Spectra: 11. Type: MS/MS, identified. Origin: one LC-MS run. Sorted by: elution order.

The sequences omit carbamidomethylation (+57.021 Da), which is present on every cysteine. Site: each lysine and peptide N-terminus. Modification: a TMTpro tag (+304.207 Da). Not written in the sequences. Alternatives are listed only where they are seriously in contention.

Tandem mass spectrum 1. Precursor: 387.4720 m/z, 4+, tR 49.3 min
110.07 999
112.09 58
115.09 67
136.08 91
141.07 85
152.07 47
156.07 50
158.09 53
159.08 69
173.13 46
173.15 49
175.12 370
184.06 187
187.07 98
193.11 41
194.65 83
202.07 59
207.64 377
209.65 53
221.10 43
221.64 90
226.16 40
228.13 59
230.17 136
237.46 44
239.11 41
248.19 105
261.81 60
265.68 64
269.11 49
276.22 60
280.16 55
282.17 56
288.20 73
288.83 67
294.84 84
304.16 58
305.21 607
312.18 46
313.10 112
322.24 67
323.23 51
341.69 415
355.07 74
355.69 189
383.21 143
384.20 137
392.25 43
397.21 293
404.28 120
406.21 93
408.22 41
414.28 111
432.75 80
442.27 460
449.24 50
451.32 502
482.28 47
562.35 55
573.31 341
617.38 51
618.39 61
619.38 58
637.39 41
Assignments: imm H 110.07 | internal-GE-CO 159.08 | internal-GE 187.07 | internal-HT-H2O 221.10 | b(1)²⁺ 221.64 | y(1)²⁺ 226.16 | b(3)³⁺ 237.46 | internal-HT 239.11 | internal-MH 269.11 | y(2)-NH3²⁺ 282.17 | cleaved tag 305.21 | b(3)²⁺ 355.69 | prec-NH3⁴⁺ 383.21 | b(4)-H2O²⁺ 397.21 | b(4)²⁺ 406.21 | a(1) 414.28 | b(1) 442.27 | y(1) 451.32 | y(2)-H2O 562.35 | b(2) 573.31 | y(3) 637.39
Peptide: HMHTVGEK - 0.95

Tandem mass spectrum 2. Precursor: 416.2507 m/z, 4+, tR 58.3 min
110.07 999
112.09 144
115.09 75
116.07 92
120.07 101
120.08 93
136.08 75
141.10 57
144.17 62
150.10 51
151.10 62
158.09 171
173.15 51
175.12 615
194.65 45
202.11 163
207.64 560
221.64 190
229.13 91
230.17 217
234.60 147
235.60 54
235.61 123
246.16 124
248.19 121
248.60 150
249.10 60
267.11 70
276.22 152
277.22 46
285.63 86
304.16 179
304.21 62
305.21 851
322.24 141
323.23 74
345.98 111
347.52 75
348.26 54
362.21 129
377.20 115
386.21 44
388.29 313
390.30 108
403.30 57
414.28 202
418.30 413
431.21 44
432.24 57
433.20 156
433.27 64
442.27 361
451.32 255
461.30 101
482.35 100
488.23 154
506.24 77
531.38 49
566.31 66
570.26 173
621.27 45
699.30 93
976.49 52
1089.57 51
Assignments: imm H 110.07 | imm R-NH3 112.09 | y(1)-NH3 158.09 | y(1) 175.12 | y(4)²⁺ 285.63 | y(2) 304.16 | cleaved tag 305.21 | a(1) 390.30 | b(1) 418.30 | y(3) 433.20 | b(3)²⁺ 482.35 | b(2) 531.38 | y(6)²⁺ 566.31 | y(4) 570.26 | y(5) 699.30
Peptide: IIKEHEER - 0.99

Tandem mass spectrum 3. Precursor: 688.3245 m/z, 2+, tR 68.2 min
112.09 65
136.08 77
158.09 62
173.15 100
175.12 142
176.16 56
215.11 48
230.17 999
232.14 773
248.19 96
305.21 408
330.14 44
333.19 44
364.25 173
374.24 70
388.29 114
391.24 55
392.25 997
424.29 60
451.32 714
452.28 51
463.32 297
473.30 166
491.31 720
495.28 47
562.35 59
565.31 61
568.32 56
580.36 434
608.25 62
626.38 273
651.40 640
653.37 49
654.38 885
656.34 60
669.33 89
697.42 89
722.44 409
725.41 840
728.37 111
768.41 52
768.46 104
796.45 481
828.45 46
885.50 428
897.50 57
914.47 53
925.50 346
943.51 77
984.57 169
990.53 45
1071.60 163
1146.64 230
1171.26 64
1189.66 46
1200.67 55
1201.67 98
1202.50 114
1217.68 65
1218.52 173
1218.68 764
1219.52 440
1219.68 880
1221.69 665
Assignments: imm R-NH3 112.09 | y(1)-NH3 158.09 | y(1) 175.12 | y(2)-NH3 215.11 | y(2) 232.14 | cleaved tag 305.21 | y(3)-NH3 330.14 | a(1) 424.29 | b(1) 452.28 | y(5) 608.25 | b(3) 669.33 | b(4) 768.41
Peptide: FCGVCTDGR - 0.90
Probably mixed in: SVYAAEK (2+, m/z 688.41): y(1) 451.32 | b(2) 491.31 | y(2) 580.36 | y(3) 651.40 | b(3) 654.38 | y(4) 722.44 | b(4) 725.41 | b(5) 796.45 | y(5) 885.50 | b(6) 925.50 | y(6) 984.57

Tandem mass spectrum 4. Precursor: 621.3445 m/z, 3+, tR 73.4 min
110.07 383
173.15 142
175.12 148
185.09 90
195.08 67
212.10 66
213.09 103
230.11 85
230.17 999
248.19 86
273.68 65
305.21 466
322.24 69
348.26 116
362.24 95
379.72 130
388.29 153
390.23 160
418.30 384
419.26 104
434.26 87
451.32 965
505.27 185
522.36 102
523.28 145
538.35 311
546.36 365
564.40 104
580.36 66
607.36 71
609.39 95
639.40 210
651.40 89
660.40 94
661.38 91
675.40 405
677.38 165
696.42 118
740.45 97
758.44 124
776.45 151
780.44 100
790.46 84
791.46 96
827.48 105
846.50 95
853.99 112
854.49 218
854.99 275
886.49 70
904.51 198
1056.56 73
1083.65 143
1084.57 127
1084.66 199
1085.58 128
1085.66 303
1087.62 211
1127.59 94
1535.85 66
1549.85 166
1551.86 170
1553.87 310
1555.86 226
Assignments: cleaved tag 305.21 | b(1) 418.30 | y(1) 451.32 | y(2) 538.35 | b(2) 546.36 | y(3) 639.40 | b(3) 675.40 | y(4) 740.45 | b(4)-H2O 758.44 | b(4) 776.45 | y(5) 827.48 | b(5)-H2O 886.49 | b(5) 904.51
Peptide: LQETQMSTTSK - 0.99
Probably mixed in: KAFEEAEK (3+, m/z 622.04): y(2) 580.36 | y(3) 651.40 | y(4) 780.44 | y(6) 1056.56 | y(7) 1127.59

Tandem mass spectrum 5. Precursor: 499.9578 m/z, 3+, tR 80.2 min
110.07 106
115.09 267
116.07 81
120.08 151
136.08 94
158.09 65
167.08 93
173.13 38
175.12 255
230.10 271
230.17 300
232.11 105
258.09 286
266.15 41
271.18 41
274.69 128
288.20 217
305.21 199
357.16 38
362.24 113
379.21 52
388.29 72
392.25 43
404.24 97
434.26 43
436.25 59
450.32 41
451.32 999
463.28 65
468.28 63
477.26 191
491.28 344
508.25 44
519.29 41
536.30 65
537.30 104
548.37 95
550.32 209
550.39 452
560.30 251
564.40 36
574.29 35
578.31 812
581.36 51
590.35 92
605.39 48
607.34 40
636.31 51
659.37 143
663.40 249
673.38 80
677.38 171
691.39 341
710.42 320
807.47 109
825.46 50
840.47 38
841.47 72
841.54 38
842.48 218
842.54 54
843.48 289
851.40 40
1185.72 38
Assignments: internal-PC-CO 230.10 | internal-PC 258.09 | cleaved tag 305.21 | internal-PCV 357.16 | b(1) 362.24 | y(4)²⁺ 404.24 | y(1) 451.32 | a(2) 463.28 | b(2) 491.28 | a(3) 550.32 | y(2) 550.39 | b(3)-H2O 560.30 | b(3) 578.31 | a(4) 663.40 | b(4)-H2O 673.38 | b(4) 691.39 | y(3) 710.42 | y(4) 807.47
Peptide: GESLPCVK - 0.99
Probably mixed in: MTISQQEFGR (3+, m/z 500.93): y(1) 175.12 | y(3) 379.21 | y(4) 508.25 | b(2) 537.30 | y(5) 636.31 | y(7) 851.40

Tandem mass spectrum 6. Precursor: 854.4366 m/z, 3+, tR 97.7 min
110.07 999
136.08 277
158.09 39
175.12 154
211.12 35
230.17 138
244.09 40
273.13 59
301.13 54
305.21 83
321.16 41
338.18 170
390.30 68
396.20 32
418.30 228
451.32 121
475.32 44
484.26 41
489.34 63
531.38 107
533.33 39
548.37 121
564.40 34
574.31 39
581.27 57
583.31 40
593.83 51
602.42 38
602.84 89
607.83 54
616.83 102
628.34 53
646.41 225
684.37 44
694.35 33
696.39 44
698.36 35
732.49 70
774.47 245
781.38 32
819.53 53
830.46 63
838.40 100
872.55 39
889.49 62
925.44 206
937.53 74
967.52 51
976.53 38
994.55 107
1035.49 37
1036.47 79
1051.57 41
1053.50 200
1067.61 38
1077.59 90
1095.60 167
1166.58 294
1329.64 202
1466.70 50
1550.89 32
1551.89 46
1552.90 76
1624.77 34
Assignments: imm H 110.07 | imm Y 136.08 | y(1)-NH3 158.09 | y(1) 175.12 | internal-DQ 244.09 | internal-HY-CO 273.13 | internal-HY 301.13 | cleaved tag 305.21 | y(2)-NH3 321.16 | y(2) 338.18 | a(1) 390.30 | b(1) 418.30 | b(2) 531.38 | y(5) 581.27 | b(8)-H2O²⁺ 607.83 | b(8)²⁺ 616.83 | b(3) 646.41 | y(6) 694.35 | b(9)²⁺ 698.36 | b(4) 774.47 | y(7) 781.38 | y(8) 838.40 | y(9) 925.44 | b(5) 937.53 | b(6) 994.55 | y(10)-H2O 1035.49 | y(10)-NH3 1036.47 | y(10) 1053.50 | a(7) 1067.61 | b(7)-H2O 1077.59 | b(7) 1095.60 | y(11) 1166.58 | y(12) 1329.64 | y(13) 1466.70 | y(15) 1624.77
Peptide: LIDQYGTHYLQSGSLGGEYR - 0.99

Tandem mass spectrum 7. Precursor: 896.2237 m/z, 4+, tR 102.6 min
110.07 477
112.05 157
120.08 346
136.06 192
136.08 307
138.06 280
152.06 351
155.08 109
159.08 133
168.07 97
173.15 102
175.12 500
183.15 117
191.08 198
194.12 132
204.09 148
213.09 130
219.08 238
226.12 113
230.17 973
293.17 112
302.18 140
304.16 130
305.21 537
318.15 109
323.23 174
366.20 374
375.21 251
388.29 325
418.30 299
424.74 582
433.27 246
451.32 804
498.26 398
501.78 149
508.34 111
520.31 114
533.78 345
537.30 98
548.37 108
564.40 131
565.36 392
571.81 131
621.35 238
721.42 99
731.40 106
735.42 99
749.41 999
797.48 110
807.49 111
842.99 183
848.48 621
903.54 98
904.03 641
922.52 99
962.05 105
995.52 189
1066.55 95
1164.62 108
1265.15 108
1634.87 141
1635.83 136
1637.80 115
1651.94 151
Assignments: imm F 120.08 | cleaved tag 305.21 | internal-VM(+15.99)A 318.15 | b(1) 433.27 | y(1) 451.32 | b(2) 520.31 | y(2) 565.36 | b(3) 621.35 | a(4) 721.42 | b(4)-H2O 731.40 | b(4) 749.41 | y(4) 807.49 | b(5) 848.48 | y(10)²⁺ 904.03 | y(5) 922.52 | b(6) 995.52 | b(7) 1066.55 | y(7) 1164.62
Peptide: QSTQVM(+15.99)AASMSAFDPLKNQDEINK - 0.99

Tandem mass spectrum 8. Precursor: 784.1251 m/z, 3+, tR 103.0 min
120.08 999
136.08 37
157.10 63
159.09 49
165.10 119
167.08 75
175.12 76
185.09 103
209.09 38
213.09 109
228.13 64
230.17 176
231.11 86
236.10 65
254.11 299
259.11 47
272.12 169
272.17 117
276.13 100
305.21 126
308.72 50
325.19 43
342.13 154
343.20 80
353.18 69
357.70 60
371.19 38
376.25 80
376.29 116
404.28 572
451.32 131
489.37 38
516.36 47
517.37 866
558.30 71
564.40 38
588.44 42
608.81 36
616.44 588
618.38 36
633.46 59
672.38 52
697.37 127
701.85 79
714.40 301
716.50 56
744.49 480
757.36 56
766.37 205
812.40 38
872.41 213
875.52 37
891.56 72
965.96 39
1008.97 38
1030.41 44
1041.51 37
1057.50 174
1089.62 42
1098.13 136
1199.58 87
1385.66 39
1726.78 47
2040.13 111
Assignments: cleaved tag 305.21 | b(1) 376.25 | y(1) 451.32 | y(2) 564.40 | b(3) 618.38 | b(6) 875.52
Peptide: AIESGILDRDLANNLK - 0.90
Probably mixed in: VIVQFQPSSVPDEWGTTQDGQTRPR (4+, m/z 783.91): y(1) 175.12 | y(2) 272.17 | b(2) 517.37 | b(3) 616.44 | y(6) 714.40 | b(4) 744.49 | b(5) 891.56

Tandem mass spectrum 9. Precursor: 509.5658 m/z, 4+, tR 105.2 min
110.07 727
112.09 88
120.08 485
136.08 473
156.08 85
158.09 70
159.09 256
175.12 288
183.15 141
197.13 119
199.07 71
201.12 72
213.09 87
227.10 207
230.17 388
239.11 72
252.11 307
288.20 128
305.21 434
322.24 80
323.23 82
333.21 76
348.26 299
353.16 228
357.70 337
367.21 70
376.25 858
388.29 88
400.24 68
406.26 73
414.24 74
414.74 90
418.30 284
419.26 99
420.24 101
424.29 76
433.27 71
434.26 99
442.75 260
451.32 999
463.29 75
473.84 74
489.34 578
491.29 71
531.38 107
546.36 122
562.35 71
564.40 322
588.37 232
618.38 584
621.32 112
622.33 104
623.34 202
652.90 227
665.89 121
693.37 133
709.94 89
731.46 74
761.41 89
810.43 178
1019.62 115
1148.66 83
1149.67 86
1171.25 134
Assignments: imm R-NH3 112.09 | cleaved tag 305.21 | a(1) 348.26 | b(1) 376.25 | y(1) 451.32 | y(5)²⁺ 473.84 | b(2) 489.34 | y(2) 564.40 | y(7)²⁺ 588.37 | b(3) 618.38 | b(8)²⁺ 623.34 | y(8)²⁺ 652.90 | b(4) 731.46
Peptide: ALELENDRLLLK - 0.99

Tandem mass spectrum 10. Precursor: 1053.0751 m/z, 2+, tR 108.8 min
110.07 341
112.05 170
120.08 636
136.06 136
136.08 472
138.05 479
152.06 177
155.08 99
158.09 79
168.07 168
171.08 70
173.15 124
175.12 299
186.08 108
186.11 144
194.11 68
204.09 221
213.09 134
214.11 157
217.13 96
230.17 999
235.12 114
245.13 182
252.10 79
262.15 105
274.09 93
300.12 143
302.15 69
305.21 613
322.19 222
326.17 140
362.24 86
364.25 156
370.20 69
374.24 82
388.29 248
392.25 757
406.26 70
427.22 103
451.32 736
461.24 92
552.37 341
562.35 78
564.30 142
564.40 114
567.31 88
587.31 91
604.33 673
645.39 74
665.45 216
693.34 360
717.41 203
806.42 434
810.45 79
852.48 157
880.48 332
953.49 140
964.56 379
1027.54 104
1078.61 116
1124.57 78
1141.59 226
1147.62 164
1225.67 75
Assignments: imm F 120.08 | imm Y 136.08 | internal-PSD 300.12 | cleaved tag 305.21 | internal-PDL 326.17 | a(1) 364.25 | b(1) 392.25 | y(1) 451.32 | y(2) 552.37 | b(3) 604.33 | y(3) 665.45 | b(4) 717.41 | a(5) 852.48 | b(5) 880.48 | y(6) 964.56 | b(6) 1027.54 | y(7) 1078.61 | b(7) 1141.59 | y(8) 1225.67
Peptide: SPDLYFNPSDITK - 0.99
Probably mixed in: GSDELFSTCVTNGPFIMSSNSASAANGNDSKK (4+, m/z 1052.27): b(3) 564.30 | b(4) 693.34 | b(5) 806.42 | b(6) 953.49

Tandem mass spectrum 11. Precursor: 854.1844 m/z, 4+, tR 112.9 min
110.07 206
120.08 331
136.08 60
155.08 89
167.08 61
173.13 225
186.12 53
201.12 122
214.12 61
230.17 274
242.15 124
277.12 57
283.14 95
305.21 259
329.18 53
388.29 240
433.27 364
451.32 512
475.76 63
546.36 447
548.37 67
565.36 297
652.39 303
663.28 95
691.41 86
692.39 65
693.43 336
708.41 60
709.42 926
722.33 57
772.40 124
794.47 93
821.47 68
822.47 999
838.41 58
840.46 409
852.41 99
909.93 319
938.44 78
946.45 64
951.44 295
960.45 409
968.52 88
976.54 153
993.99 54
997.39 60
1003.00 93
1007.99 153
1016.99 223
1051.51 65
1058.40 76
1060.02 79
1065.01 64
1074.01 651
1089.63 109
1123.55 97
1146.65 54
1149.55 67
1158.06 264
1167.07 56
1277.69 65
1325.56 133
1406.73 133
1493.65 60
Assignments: imm H 110.07 | imm F 120.08 | internal-PG 155.08 | internal-SL-CO 173.13 | internal-NV-CO 186.12 | internal-SL 201.12 | internal-NV 214.12 | internal-LQ 242.15 | internal-FE 277.12 | cleaved tag 305.21 | internal-TLN 329.18 | b(1) 433.27 | y(1) 451.32 | y(6)-H2O²⁺ 475.76 | b(2) 546.36 | y(2) 565.36 | y(3) 652.39 | y(4)-H2O 691.41 | y(4)-NH3 692.39 | b(3) 693.43 | y(4) 709.42 | b(11)²⁺ 772.40 | a(4) 794.47 | b(4) 822.47 | y(5) 840.46 | b(12)²⁺ 852.41 | b(13)²⁺ 909.93 | b(14)-H2O²⁺ 951.44 | b(14)²⁺ 960.45 | y(6) 968.52 | b(6) 976.54 | b(15)-H2O²⁺ 1007.99 | b(15)²⁺ 1016.99 | y(16)-H2O²⁺ 1060.02 | b(16)-H2O²⁺ 1065.01 | b(16)²⁺ 1074.01 | b(7) 1089.63 | b(17)²⁺ 1123.55 | b(8) 1146.65 | b(18)-H2O²⁺ 1158.06 | b(18)²⁺ 1167.07 | b(9) 1277.69 | b(10) 1406.73
Peptide: QIFEPGLGMEHCDTLNVSLQMGSNK - 0.99

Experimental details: Organism: Homo sapiens. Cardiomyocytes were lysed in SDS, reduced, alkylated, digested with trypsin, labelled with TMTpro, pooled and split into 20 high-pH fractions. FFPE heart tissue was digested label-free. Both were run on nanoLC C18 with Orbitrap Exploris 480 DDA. Protease used: trypsin. MS/MS on Orbitrap Exploris 480, fragmentation by HCD.